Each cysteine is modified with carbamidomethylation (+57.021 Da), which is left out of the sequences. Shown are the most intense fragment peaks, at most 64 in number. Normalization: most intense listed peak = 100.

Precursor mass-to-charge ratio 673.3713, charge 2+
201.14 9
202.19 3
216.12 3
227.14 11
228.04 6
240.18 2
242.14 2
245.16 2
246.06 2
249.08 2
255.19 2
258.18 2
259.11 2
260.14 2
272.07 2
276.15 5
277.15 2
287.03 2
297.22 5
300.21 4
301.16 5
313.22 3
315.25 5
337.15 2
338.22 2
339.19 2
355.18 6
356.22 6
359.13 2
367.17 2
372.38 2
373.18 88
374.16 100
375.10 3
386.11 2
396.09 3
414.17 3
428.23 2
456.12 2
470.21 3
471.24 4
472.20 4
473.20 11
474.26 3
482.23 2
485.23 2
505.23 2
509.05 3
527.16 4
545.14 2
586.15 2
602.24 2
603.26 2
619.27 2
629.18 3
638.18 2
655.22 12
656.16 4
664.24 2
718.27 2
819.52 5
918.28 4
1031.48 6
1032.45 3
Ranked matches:
1) NTVLVTDEGAAKK (90%)
Formula: C57H100N16O21
Calculated monoisotopic mass: 1344.7249 Da
Explained intensity: 8%
Bond coverage: 4 of 12
Annotated peaks:
ion	m/z
b2	216.12
b3-H2O	297.22
b3	315.25
b4	428.23
b5	527.16
y8	819.52
y10	1031.48
y10 iso1	1032.45

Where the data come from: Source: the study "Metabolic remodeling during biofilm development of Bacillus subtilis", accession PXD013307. The biological material was derived from Bacillus subtilis subsp. subtilis NCIB 3610 = ATCC 6051 = DSM 10. Recorded for this sample: strain: NCIB 3610; material: pellicle biofilm cells; time: 32 h. Proteolysis: trypsin. These are HCD spectra. Fragment masses are of low resolution, good to about 0.5 m/z.